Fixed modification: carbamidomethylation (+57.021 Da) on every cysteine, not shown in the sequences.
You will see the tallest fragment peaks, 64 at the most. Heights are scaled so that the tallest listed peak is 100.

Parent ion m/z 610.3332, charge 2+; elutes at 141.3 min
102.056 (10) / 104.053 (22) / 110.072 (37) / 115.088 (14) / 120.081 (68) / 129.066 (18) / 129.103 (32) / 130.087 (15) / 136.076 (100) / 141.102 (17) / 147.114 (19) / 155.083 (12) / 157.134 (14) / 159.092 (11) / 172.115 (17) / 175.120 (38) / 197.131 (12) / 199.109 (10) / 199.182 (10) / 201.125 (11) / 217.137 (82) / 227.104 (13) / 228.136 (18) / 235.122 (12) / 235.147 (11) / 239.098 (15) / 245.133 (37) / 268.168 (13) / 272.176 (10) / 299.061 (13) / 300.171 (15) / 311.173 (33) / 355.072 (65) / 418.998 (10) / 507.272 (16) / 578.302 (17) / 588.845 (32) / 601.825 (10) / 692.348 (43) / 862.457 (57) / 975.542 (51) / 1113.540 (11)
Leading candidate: MLLGLNAAGFGR
Chance of being right: 99%
Modified residues: none
Elemental formula: C54H90N16O14S
Matched intensity: 44%
Bond coverage: 6 of 11
Residues the ladder does not order: M1-L2, G4-L5, A8-G11
Fragment annotation: 175.12 [y1], 507.27 [y5], 578.30 [y6], 692.35 [y7], 862.46 [y9], 975.54 [y10], 245.13 [b2], 217.14 [a2], 601.83 [prec-NH3(2+)], 129.07 [internal-AG], 228.14 [internal-LN], 104.05 [immonium M], 120.08 [immonium F]

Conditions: Digestion enzyme: trypsin. The instrument in this experiment was Q Exactive.